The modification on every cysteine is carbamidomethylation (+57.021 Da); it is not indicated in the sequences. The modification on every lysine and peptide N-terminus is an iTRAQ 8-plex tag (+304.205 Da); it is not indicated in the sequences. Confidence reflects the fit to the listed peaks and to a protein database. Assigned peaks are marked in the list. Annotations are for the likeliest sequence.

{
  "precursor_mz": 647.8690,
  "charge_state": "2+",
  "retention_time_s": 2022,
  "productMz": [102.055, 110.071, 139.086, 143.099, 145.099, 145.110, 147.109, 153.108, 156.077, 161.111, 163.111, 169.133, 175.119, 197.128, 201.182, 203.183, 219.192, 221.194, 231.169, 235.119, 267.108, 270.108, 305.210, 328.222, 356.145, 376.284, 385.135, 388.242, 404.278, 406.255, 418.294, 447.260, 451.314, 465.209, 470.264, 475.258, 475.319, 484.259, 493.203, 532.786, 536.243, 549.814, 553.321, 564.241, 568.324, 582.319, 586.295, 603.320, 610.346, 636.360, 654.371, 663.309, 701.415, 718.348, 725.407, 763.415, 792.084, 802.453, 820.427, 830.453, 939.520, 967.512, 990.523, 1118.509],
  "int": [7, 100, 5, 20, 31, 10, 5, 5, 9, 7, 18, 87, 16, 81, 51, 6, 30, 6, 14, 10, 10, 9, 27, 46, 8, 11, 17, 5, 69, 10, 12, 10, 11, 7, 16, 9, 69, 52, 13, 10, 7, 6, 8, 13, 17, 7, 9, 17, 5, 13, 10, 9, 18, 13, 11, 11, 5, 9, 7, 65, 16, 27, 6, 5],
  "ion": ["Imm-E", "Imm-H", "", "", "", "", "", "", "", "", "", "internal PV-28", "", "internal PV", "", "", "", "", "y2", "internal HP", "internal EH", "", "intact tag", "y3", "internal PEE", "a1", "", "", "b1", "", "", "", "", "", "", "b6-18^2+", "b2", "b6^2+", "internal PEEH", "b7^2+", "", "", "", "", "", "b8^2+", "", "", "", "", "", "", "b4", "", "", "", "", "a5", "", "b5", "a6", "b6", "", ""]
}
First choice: VAPEEHPVL
Posterior probability: 99%
Formula: C52[13C]7H95N14[15N]O17
Intensity explained: 61%
Observed mass: 1293.723 Da
Peptide ends: one end was not made by the enzyme
Order taken from the database: P3-E4

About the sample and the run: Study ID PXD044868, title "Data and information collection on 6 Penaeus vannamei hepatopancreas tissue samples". This sample is of Penaeus vannamei origin. The sample: material: hepatopancreas; treatment: white spot syndrome virus infection; time: 12 h post infection. The proteins were cleaved with trypsin. Analysis was carried out on Q Exactive HF.